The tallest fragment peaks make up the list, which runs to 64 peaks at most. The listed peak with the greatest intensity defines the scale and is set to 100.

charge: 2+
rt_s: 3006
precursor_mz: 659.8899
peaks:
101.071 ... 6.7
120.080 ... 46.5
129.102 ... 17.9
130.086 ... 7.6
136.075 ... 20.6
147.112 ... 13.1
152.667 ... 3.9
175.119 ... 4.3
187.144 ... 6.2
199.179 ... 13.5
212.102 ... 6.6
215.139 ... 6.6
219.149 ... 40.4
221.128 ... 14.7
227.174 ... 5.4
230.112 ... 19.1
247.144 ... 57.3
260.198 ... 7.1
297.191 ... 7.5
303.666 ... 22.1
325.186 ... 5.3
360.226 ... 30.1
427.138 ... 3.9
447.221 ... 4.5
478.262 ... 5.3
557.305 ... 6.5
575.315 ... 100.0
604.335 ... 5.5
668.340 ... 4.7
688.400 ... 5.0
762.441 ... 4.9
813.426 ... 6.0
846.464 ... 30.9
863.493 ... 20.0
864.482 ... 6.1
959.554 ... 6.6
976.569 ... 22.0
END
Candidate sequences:
1. FVLLGTIPPSFK | 99%
Elemental formula: C66H103N13O15
Calculated monoisotopic mass: 1317.7697 Da
Bonds covered: 7 of 11
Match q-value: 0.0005
Stretches of unproven order: F1-V2, G5-T6, P9-F11
What each peak is: y1 at 147.112 | y4 at 478.262 | y5 at 575.315 | y6 at 688.400 | y8 at 846.464 | y9 at 959.554 | b2 at 247.144 | b3 at 360.226 | y1-H2O at 129.102 | y1-NH3 at 130.086 | y5-H2O at 557.305 | a2 at 219.149 | internal TI-CO at 187.144 | internal LL-CO at 199.179 | internal TI at 215.139 | internal LL at 227.174 | immonium F at 120.080

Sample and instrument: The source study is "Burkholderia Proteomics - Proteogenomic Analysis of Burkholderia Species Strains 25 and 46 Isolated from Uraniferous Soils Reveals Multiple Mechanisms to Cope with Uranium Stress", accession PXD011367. Organism: Burkholderia sp. H5.7(2011). Proteolytic enzyme: trypsin. Measured on Q Exactive.